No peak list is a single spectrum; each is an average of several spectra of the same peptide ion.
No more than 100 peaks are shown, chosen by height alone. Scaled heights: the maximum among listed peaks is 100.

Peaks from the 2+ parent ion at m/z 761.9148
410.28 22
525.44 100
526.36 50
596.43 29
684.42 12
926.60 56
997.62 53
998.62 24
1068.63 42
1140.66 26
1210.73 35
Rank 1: NVVAAAASGDAAPALPK, high
PTMs: none
Calculated monoisotopic mass: 1521.8151 Da
Matched intensity: 78%
Ions assigned:
| m/z | ion |
|---|---|
| 525.44 | y5+ |
| 596.43 | y6+ |
| 926.60 | y10+ |
| 997.62 | y11+ |
| 1068.63 | y12+ |
| 1210.73 | y14+ |
| 684.42 | b8+ |
| 410.28 | y4-H2O+ |

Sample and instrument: Species sampled: Zea mays. Tandem mass spectra were obtained by HCD. MS2 resolution: low (0.5 m/z tolerance).